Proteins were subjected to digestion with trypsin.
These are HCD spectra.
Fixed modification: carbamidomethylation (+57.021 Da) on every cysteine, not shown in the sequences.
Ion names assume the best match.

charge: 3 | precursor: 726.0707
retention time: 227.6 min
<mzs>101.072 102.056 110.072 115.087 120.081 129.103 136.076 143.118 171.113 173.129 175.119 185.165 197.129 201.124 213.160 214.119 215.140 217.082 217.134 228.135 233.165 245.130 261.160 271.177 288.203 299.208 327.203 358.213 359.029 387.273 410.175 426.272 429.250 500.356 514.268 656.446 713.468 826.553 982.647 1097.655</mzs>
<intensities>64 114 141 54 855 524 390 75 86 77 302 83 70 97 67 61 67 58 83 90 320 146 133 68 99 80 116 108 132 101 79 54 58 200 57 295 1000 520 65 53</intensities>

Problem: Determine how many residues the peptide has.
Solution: It contains 21 residues.

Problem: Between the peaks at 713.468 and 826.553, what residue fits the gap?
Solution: Taking the difference yields 113.085, in agreement with leucine or isoleucine (L/I), residue mass 113.084.

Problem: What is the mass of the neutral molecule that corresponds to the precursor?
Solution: Take the m/z, subtract 1.00728, multiply what remains by 3, and you get 2175.190 Da.

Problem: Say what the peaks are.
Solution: 175.119 (y1+ +R); 288.203 (y2+ +L); 387.273 (y3+ +V); 500.356 (y4+ +I); 656.446 (y6+ +GV); 713.468 (y7+ +G); 826.553 (y8+ +L); 982.647 (y10+ +GV); 261.160 (b2+ +FI); 271.177 (y2-NH3+); 514.268 (b5-H2O+); 233.165 (a2+); 143.118 (int(LG-CO)); 171.113 (int(LG)); 173.129 (int(IS-CO)); 185.165 (int(VL-CO)); 201.124 (int(IS)); 213.160 (int(VL)); 214.119 (int(GGV)); 217.082 (int(SE)); 217.134 (int(PF-CO)); 228.135 (int(LGG)); 245.130 (int(PF)); 327.203 (int(GVLG)); 358.213 (int(PFL)); 429.250 (int(PFLA)); 102.056 (Imm-E); 120.081 (Imm-F)

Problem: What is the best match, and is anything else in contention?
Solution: FISSPFLASEDGVLGGVIVLR (prob. 99%)

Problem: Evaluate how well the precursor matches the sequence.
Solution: Theoretical m/z 726.0719; mass error -1.7 ppm.

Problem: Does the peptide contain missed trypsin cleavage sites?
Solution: Count: 0.